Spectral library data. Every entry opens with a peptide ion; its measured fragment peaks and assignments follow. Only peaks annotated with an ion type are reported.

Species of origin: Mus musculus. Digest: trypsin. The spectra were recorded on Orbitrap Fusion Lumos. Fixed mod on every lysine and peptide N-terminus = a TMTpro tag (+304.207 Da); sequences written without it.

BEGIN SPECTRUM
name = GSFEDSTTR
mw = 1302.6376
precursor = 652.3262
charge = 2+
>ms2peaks
464.245 ... 100% <y4>
840.404 ... 40% <b5>
175.118 ... 33% <y1>
579.272 ... 15% <y5>
449.267 ... 12% <b2>
725.378 ... 10% <b4>
259.139 ... 10% <y2-17>
305.214 ... 9% <whole tag>
362.235 ... 9% <b1>
596.336 ... 9% <b3>
643.320 ... 8% <precursor-18(2+)>
927.438 ... 7% <b6>
446.235 ... 7% <y4-18>
158.092 ... 6% <y1-17>
276.166 ... 6% <y2>
1010.479 ... 5% <b7-18>
377.214 ... 5% <y3>
855.380 ... 4% <y7>
909.429 ... 4% <b6-18>
112.087 ... 3% <imm. R-17>
568.341 ... 3% <a3>
561.262 ... 3% <y5-18>
942.418 ... 3% <y8>
447.218 ... 3% <y4-17>
END SPECTRUM
Reliability: 0.99

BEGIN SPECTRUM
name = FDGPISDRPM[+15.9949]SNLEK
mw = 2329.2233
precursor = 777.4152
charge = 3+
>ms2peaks
567.310 ... 100% <b2>
1699.930 ... 80% <y13-64>
451.320 ... 71% <y1>
305.214 ... 60% <whole tag>
452.283 ... 32% <b1>
580.363 ... 27% <y2>
1763.929 ... 27% <y13>
1036.531 ... 24% <b7>
1392.704 ... 21% <y9-17>
424.289 ... 17% <a1>
624.331 ... 17% <b3>
1175.598 ... 16% <b8-17>
1074.608 ... 16% <y7-64>
693.449 ... 12% <y3>
1432.771 ... 11% <y10-64>
END SPECTRUM
Reliability: 0.99

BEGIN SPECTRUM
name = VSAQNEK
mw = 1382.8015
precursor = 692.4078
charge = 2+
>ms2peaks
404.283 ... 100% <b1>
980.534 ... 97% <y6>
305.214 ... 83% <whole tag>
451.321 ... 54% <y1>
491.316 ... 45% <b2>
562.353 ... 45% <b3>
694.405 ... 43% <y3>
690.413 ... 42% <b4>
804.454 ... 41% <b5>
376.288 ... 38% <a1>
822.465 ... 38% <y4>
683.895 ... 35% <precursor-17(2+)>
933.491 ... 33% <b6>
893.498 ... 30% <y5>
580.361 ... 22% <y2>
END SPECTRUM
Reliability: 0.99

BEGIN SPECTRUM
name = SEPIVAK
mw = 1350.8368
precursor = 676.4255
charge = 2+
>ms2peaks
521.289 ... 100% <b2>
831.562 ... 90% <y5>
522.357 ... 76% <y2>
731.426 ... 68% <b4>
830.493 ... 59% <b5>
451.319 ... 59% <y1>
621.425 ... 53% <y3>
392.246 ... 42% <b1>
901.529 ... 34% <b6>
703.430 ... 29% <a4>
493.294 ... 28% <a2>
305.214 ... 24% <whole tag>
618.341 ... 18% <b3>
960.603 ... 12% <y6>
802.498 ... 11% <a5>
503.278 ... 10% <b2-18>
364.251 ... 7% <a1>
183.149 ... 6% <internal-PI-28>
211.144 ... 6% <internal-PI>
734.508 ... 6% <y4>
942.593 ... 5% <y6-18>
310.212 ... 5% <internal-PIV>
381.249 ... 3% <internal-PIVA>
713.416 ... 2% <b4-18>
812.485 ... 2% <b5-18>
873.535 ... 2% <a6>
END SPECTRUM
Reliability: 0.99

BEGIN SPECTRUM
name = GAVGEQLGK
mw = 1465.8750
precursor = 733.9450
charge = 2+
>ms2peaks
433.272 ... 100% <b2>
846.462 ... 79% <b6>
508.340 ... 71% <y2>
935.546 ... 64% <y6>
532.341 ... 58% <b3>
451.319 ... 52% <y1>
718.405 ... 52% <b5>
621.425 ... 44% <y3>
959.546 ... 40% <b7>
305.214 ... 39% <whole tag>
362.235 ... 36% <b1>
749.483 ... 30% <y4>
1034.607 ... 26% <y7>
589.362 ... 23% <b4>
405.277 ... 22% <a2>
1016.568 ... 20% <b8>
504.345 ... 14% <a3>
690.407 ... 13% <a5>
1105.652 ... 10% <y8>
818.467 ... 9% <a6>
931.552 ... 9% <a7>
878.527 ... 7% <y5>
731.472 ... 5% <y4-18>
433.307 ... 4% <y1-18>
END SPECTRUM
Reliability: 0.99

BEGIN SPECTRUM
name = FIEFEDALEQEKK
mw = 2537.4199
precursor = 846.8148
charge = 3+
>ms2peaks
451.319 ... 100% <y1>
452.282 ... 58% <b1>
1085.542 ... 56% <b6>
694.408 ... 55% <b3>
841.473 ... 50% <b4>
305.214 ... 43% <whole tag>
565.366 ... 35% <b2>
883.622 ... 30% <y2>
120.080 ... 29% <imm. F>
1140.722 ... 25% <y4>
1156.572 ... 23% <b7>
1453.880 ... 22% <y7>
841.141 ... 18% <precursor-17(3+)>
1012.658 ... 17% <y3>
970.518 ... 17% <b5>
1398.705 ... 15% <b9>
1123.688 ... 15% <y4-17>
424.288 ... 14% <a1>
END SPECTRUM
Reliability: 0.99